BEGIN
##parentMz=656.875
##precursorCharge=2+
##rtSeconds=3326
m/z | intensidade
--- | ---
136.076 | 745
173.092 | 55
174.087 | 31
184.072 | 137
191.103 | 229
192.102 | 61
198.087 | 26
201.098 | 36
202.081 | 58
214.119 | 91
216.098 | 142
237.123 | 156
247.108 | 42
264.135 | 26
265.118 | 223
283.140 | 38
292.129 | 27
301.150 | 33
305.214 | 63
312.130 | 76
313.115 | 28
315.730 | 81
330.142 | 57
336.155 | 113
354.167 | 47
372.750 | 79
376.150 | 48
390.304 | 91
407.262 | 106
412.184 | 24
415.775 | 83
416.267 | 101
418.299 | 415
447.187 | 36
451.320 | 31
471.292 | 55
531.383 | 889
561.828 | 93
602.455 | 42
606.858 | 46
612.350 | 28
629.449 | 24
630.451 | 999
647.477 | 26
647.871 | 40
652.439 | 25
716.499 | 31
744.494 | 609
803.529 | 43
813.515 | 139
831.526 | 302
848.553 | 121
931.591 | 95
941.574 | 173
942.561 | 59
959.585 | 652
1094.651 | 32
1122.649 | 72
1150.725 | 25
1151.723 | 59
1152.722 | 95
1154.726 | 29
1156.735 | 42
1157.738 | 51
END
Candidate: [TMTpro]-ILVNSQYTA
Confidence: 99%
PTMs: a TMTpro tag on the N-terminus
Formula: C53[13C]7H98N12[15N]2O18
Calculated monoisotopic mass: 1311.7359 Da
Backbone bonds with an ion: 7 of 8
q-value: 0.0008
From protein: Alpha-1,3/1,6-mannosyltransferase ALG2 (Alg2, Q9DBE8)
Neutral mass: 1311.735 Da
Order not fixed by the main ion series: T8-A9
Assignments:
136.076  imm. Y
173.092  y2-H2O+
174.087  internal-NS-CO
184.072  internal-NS-H2O
191.103  y2+
198.087  internal-SQ-H2O
202.081  internal-NS
214.119  internal-VN
216.098  internal-SQ
237.123  internal-YT-CO
247.108  internal-YT-H2O
264.135  internal-QY-CO
265.118  internal-YT
283.140  internal-VNS-H2O
292.129  internal-QY
301.150  internal-VNS
305.214  whole tag
312.130  internal-NSQ-H2O
330.142  internal-NSQ
336.155  y3-H2O+
354.167  y3+
390.304  a1+
418.299  b1+
531.383  b2+
602.455  a3+
630.451  b3+
647.871  precursor-H2O++
716.499  a4+
744.494  b4+
803.529  a5+
813.515  b5-H2O+
831.526  b5+
931.591  a6+
941.574  b6-H2O+
942.561  b6-NH3+
959.585  b6+
1094.651  a7+
1122.649  b7+

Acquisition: Sample source (organism): Mus musculus. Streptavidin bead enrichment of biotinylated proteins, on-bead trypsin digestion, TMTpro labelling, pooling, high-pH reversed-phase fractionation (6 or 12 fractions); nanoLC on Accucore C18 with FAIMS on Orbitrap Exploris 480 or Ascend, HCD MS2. Sample conditions: extract: streptavidin-enriched biotinylated proteins; fraction: fraction 7. Digestion protease: trypsin. Fragmentation mode: HCD.